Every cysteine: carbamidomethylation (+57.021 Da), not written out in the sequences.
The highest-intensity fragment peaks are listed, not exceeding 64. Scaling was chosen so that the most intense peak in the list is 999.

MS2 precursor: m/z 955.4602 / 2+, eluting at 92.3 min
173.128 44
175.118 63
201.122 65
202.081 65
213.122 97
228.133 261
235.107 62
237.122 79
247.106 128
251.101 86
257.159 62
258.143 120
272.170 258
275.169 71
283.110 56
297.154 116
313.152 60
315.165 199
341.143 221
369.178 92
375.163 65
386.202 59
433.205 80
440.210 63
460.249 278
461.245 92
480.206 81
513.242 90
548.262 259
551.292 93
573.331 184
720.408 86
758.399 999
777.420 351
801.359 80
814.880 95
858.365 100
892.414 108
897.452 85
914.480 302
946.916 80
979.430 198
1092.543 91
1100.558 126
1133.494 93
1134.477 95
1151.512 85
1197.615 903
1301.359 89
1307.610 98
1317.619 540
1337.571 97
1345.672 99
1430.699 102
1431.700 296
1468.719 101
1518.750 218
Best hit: YTQSLGCWHGFIGQQK
Certainty: probable
Monoisotopic mass: 1908.8941 Da
Mass error: +6.1 ppm
Bond coverage: 9 of 15
Order not shown by the fragments: Y1-S4, G6-C7, G13-Q14, Q15-K16
Interpreted peaks:
237.122 a2
247.106 b2-H2O
257.159 y2-H2O
258.143 y2-NH3
275.169 y2
375.163 b3-H2O
386.202 y3-NH3
460.249 y4
480.206 b4
573.331 y5
720.408 y6
777.420 y7
814.880 y14-NH3(2+)
897.452 y8-NH3
914.480 y8
1100.558 y9
1133.494 b9
1317.619 y11
1337.571 b11
1430.699 y12

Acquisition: Proteins were cut into peptides with trypsin. These spectra were measured on Q Exactive.